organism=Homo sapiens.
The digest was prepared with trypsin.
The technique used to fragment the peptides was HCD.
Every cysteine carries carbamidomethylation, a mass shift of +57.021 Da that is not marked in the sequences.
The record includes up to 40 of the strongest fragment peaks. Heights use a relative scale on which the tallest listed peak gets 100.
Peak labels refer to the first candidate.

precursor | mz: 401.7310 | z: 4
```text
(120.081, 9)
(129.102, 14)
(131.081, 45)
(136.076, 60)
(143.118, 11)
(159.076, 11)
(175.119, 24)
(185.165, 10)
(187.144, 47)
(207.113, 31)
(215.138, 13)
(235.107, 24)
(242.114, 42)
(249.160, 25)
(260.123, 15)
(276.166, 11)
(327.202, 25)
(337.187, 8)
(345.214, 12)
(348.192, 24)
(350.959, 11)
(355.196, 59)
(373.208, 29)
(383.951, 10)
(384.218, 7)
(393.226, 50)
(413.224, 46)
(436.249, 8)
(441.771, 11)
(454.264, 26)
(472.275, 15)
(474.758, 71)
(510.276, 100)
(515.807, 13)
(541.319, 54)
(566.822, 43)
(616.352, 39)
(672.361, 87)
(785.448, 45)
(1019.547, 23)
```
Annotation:
175.12 y1 +R
276.17 y2 +T
413.22 y3 +H
207.11 y3++
541.32 y4 +K
672.36 y5 +M
785.45 y6 +L
393.23 y6++
474.76 y7++ +Y
1019.55 y8 +A
510.28 y8++
566.82 y9++ +I
616.35 y10++ +V
159.08 b2 +SA
260.12 b3 +T
373.21 b4 +I
472.28 b5 +V
384.22 y6-H2O++
242.11 b3-H2O
355.20 b4-H2O
454.26 b5-H2O
131.08 a2
345.21 a4
187.14 int. TI-CO
215.14 int. TI
235.11 int. AY
348.19 int. IAY
136.08 Imm-Y
Suggested sequence: SATIVIAYLMKHTR
Match confidence: 0.99
Chemical formula: C72H122N20O19S | Error: +2.1 ppm | Share of listed intensity explained: 87% | Taxon: Homo sapiens | Neutral mass: 1602.895 Da